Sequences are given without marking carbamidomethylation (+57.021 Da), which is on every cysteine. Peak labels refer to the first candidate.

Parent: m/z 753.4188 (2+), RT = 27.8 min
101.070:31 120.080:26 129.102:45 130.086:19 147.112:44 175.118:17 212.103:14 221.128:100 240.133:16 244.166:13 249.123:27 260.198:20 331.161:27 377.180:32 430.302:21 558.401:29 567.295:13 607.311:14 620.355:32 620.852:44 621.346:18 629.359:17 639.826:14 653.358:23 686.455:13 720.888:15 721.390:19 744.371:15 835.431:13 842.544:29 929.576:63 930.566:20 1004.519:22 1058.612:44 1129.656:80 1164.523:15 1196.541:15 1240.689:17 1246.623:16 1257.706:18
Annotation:
101.070  immonium Q
120.080  immonium F
129.102  y1-H2O
130.086  y1-NH3
147.112  y1
221.128  a2
249.123  b2
260.198  y2
377.180  b3
430.302  y4
558.401  y5
620.355  y12-H2O²⁺
620.852  y12-NH3²⁺
629.359  y12²⁺
686.455  y6
842.544  y8
929.576  y9
1058.612  y10
1129.656  y11
1240.689  y12-NH3
1246.623  b12
1257.706  y12
Proposed sequence: TFQAESGVQKGLIK (confidence 0.99)
Modifications: none; Theoretical neutral mass: 1504.8249 Da; Precursor error: -1.3 ppm; Matched intensity: 72%; Observed mass: 1504.823 Da

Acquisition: Recorded for this sample: run type: standard. Precursors were fragmented using HCD. Origin: chemical peptide synthesis.